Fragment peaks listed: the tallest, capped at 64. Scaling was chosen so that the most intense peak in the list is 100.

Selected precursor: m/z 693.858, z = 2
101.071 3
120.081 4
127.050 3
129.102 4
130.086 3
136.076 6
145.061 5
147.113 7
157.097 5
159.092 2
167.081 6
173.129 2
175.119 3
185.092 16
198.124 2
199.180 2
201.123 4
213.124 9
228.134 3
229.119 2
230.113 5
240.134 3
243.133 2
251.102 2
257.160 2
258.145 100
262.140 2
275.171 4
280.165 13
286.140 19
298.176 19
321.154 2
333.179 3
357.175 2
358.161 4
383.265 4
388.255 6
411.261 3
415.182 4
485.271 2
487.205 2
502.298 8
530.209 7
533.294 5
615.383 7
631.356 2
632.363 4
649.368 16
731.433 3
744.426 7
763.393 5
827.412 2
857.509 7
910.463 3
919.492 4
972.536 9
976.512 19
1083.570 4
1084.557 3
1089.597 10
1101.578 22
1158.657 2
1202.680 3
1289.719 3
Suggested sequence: (+57.02)-DIEDLELNLQK (prob. 65%)
Measured neutral mass: 1385.701 Da
Peaks accounted for:
101.071 3 Q immonium
120.081 4 ?
127.050 3 ?
129.102 4 y1-H2O
130.086 3 y1-NH3
136.076 6 ?
145.061 5 a1
147.113 7 y1
157.097 5 ?
159.092 2 ?
167.081 6 ?
173.129 2 ?
175.119 3 ?
185.092 16 ?
198.124 2 ?
199.180 2 ?
201.123 4 DL-CO internal
213.124 9 ?
228.134 3 LN internal
229.119 2 DL internal
230.113 5 ?
240.134 3 ?
243.133 2 IE internal
251.102 2 ?
257.160 2 y2-H2O
258.145 100 a2
262.140 2 ?
275.171 4 y2
280.165 13 ?
286.140 19 b2
298.176 19 ?
321.154 2 ?
333.179 3 ?
357.175 2 ELN internal
358.161 4 IED internal
383.265 4 ?
388.255 6 y3
411.261 3 ?
415.182 4 b3
485.271 2 y4-NH3
487.205 2 EDLE internal
502.298 8 y4
530.209 7 b4
533.294 5 ?
615.383 7 y5
631.356 2 ?
632.363 4 ?
649.368 16 ?
731.433 3 ?
744.426 7 y6
763.393 5 ?
827.412 2 ?
857.509 7 y7
910.463 3 ?
919.492 4 ?
972.536 9 y8
976.512 19 ?
1083.570 4 y9-H2O
1084.557 3 y9-NH3
1089.597 10 ?
1101.578 22 y9
1158.657 2 ?
1202.680 3 ?
1289.719 3 ?

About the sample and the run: Sample organism: Psylliodes chrysocephalus. Experimental condition: material: whole body, adult females (pool of 4). Proteins were cut into peptides with trypsin. The spectra come from Q Exactive, and fragmentation was by HCD.